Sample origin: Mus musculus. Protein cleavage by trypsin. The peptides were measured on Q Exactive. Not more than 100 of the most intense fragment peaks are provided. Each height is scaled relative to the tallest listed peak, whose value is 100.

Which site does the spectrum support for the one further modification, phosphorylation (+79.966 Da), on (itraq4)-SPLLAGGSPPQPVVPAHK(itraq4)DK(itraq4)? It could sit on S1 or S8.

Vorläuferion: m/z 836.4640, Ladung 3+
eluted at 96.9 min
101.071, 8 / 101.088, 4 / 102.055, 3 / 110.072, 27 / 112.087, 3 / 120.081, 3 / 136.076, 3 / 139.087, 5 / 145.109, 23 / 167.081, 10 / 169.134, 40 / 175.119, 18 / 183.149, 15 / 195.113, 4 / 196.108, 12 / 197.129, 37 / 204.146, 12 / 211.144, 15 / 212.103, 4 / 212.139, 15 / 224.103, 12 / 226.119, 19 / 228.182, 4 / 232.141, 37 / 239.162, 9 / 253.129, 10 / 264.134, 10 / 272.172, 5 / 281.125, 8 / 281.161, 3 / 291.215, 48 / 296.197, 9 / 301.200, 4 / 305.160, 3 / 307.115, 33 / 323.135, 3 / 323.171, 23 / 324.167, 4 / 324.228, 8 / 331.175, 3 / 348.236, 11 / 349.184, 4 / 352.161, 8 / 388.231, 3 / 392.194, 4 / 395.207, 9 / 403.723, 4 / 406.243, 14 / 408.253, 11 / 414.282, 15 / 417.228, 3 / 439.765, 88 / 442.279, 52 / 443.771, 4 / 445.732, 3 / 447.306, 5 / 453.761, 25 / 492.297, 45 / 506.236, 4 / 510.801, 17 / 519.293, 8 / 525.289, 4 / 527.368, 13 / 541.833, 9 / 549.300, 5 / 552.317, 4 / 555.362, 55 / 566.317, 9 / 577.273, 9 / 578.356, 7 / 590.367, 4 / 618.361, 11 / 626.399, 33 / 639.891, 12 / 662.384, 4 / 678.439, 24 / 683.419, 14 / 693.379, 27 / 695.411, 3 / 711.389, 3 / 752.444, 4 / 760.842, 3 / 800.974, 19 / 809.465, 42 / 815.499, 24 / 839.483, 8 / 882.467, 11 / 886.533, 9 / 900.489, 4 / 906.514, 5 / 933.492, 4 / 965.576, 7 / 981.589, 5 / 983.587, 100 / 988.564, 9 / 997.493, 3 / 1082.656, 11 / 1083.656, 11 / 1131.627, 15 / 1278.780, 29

The site that agrees with b1 at 232.141, b3 at 442.279 and b4 at 555.362 is S8 and not S1. The site is S8, and the peptide is written (itraq4)-SPLLAGGS(ph)PPQPVVPAHK(itraq4)DK(itraq4).

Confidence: 99%
Ions assigned: 101.071 is Q immonium, 110.072 is H immonium, 145.109 is whole tag, 169.134 is internal-PV-CO, 183.149 is internal-PL-CO, 195.113 is y2-NH3 2+, 197.129 is internal-PV, 204.146 is a1, 211.144 is internal-PL, 226.119 is internal-PQ, 232.141 is b1, 291.215 is y1, 296.197 is internal-PVV, 301.200 is a2, 323.171 is internal-PPQ, 324.228 is internal-PLL, 388.231 is y2-H2O, 406.243 is y2, 408.253 is y4 2+, 414.282 is a3, 442.279 is b3, 443.771 is y5 2+, 492.297 is y6 2+, 519.293 is internal-PPQPV, 525.289 is internal-HK(itraq4)D, 527.368 is a4, 541.833 is y7 2+, 555.362 is b4, 578.356 is internal-PAHK(itraq4), 618.361 is internal-PPQPVV, 626.399 is b5, 639.891 is y9 2+, 678.439 is y3, 683.419 is b6, 693.379 is internal-PAHK(itraq4)D, 695.411 is y10-NH3 2+, 752.444 is y11 2+, 800.974 is y12 2+, 809.465 is b8-H3PO4, 815.499 is y4, 886.533 is y5, 906.514 is b9-H3PO4, 965.576 is y6-H2O, 983.587 is y6, 1082.656 is y7, 1083.656 is y7 iso1, 1131.627 is b11-H3PO4, 1278.780 is y9